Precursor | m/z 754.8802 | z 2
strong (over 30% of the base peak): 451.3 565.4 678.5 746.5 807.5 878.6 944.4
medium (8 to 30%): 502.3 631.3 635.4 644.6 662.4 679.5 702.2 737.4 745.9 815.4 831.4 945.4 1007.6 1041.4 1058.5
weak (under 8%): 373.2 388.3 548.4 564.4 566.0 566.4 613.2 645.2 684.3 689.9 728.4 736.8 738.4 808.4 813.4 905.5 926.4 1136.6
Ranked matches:
1. WGEEEAELNK(tmtpro)	high
PTMs: a TMTpro tag on K10; Monoisotopic mass: 1507.7479 Da; Precursor mass error: -1.4 ppm; Intensity explained: 76%; Cleavages seen: 7 of 9; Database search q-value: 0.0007; Source protein: Cysteine--tRNA ligase, cytoplasmic (CARS1, P49589); Location: 483-492; Organism: Homo sapiens; Neutral mass: 1507.746 Da; Order taken from the database: W1-E3
Fragment matches: 565.4 -> y2+, 678.5 -> y3+, 451.3 -> y1+, 878.6 -> y5+, 944.4 -> b8+, 807.5 -> y4+, 831.4 -> b7+, 1007.6 -> y6+, 745.9 -> parent-H2O++, 702.2 -> b6+, 679.5 -> y3+ 13C, 1041.4 -> b9-NH3+, 1058.5 -> b9+, 945.4 -> b8+ 13C, 631.3 -> b5+, 502.3 -> b4+, 684.3 -> b6-H2O+, 548.4 -> y2-NH3+, 808.4 -> y4+ 13C, 926.4 -> b8-H2O+, 813.4 -> b7-H2O+, 613.2 -> b5-H2O+, 1136.6 -> y7+, 373.2 -> b3+

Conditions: Species of origin: Homo sapiens. Conditions of this sample: strain: Ramos; material: cells; extract: streptavidin enrichment of probe-labelled proteins (protein-directed ABPP); method: TMT multiplex, MS3, Orbitrap; multiplexed conditions: DMSO or competitors FWG-1A, FWG-1B, FWG-2A, FWG-2B (50 µM, 3 h) followed by alkyne probes FWG-3A, FWG-3B, FWG-4A, FWG-4B (10 µM, 1 h); fraction: 03. The proteins were cleaved with trypsin. Fragment ions were generated by CID. Fragment tolerance: 0.5 m/z.